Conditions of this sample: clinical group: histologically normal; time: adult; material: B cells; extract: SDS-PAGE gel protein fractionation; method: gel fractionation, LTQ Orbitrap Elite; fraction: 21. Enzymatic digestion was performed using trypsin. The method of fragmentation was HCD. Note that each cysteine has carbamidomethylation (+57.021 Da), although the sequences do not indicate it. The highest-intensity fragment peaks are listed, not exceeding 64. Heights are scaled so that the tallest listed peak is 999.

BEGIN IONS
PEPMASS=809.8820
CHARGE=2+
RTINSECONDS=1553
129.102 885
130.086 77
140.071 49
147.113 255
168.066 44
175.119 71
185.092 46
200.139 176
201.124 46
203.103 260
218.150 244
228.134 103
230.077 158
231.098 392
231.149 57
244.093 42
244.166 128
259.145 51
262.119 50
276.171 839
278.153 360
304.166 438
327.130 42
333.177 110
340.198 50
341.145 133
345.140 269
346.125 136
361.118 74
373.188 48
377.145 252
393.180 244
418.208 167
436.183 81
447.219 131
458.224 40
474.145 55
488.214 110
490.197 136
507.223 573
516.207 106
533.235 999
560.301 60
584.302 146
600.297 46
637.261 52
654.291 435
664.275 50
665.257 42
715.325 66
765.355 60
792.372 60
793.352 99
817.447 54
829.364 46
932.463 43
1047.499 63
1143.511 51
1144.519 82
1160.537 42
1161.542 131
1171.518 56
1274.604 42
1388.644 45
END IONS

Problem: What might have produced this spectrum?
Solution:
- TENLNDDEKLNN(deam)AK - near certain, 98%

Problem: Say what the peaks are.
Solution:
147.113 y1
218.150 y2
333.177 y3
447.219 y4
560.301 y5
817.447 y7
932.463 y8
1047.499 y9
1161.542 y10
1274.604 y11
1388.644 y12
231.098 b2
345.140 b3
458.224 b4
129.102 y1-H2O
130.086 y1-NH3
200.139 y2-H2O
201.124 y2-NH3
1143.511 y10-H2O
1144.519 y10-NH3
327.130 b3-H2O
203.103 a2
474.145 internal NDDE

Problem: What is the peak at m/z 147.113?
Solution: The m/z 147.113 peak is y1, meaning the last residue (K), charge 1+.

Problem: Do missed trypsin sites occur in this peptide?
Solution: Yes, 1: after K9.